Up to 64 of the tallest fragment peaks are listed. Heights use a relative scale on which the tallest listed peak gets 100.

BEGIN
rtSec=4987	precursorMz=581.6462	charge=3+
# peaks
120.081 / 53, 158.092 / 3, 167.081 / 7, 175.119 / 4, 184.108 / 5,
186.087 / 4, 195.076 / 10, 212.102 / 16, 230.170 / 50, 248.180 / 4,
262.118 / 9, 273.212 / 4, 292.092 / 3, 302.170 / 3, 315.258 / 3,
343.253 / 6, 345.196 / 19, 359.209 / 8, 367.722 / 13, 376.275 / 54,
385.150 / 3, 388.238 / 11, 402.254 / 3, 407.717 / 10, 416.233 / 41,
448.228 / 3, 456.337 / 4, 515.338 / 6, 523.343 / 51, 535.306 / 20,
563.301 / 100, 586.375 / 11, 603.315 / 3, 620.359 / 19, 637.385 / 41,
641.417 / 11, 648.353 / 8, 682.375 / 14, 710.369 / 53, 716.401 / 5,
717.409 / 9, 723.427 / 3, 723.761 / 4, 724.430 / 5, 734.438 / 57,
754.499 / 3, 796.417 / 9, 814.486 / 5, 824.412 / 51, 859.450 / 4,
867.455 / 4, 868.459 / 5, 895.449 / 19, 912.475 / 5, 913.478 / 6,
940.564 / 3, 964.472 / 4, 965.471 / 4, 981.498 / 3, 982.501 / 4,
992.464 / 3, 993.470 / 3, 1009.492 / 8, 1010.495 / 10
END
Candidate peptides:
- (tmt)-DAFFNANPNFK(tmt)	99%
Formula: C76[13C]8H121N17[15N]2O21
Error: -1.5 ppm
From protein: Bobby sox (bbx, O61348)
Protein positions: 355-365
Organism: Drosophila melanogaster
Observed mass: 1741.917 Da
Residues the ladder does not order: none
What each peak is: 563.301 b3 | 734.438 y4 | 376.275 y1 | 120.081 imm(F) | 710.369 b4 | 523.343 y2 | 824.412 b5 | 230.170 intact tag | 637.385 y3 | 416.233 b2 | 535.306 a3 | 620.359 y3-NH3 | 895.449 b6 | 345.196 b1 | 212.102 int. NP | 682.375 a4 | 367.722 y4²⁺ | 388.238 a2 | 262.118 int. FN | 717.409 y4-NH3 | 796.417 a5 | 359.209 y4-NH3²⁺ | 1009.492 b7 | 184.108 int. NP-CO | 868.459 a6 13C | 867.455 a6 | 186.087 int. NA | 982.501 a7 13C | 981.498 a7 | 993.470 b7-NH3 13C | 158.092 int. NA-CO | 992.464 b7-NH3

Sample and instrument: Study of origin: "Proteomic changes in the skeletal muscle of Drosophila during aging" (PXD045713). organism=Drosophila melanogaster. Sample conditions: run type: fraction series; strain: w1118; material: thorax (skeletal muscle), male; mixed conditions: age 1 week and 8 weeks; fraction: 1. The digestion used trypsin. The measurements used Orbitrap Fusion as the mass spectrometer and HCD for fragmentation.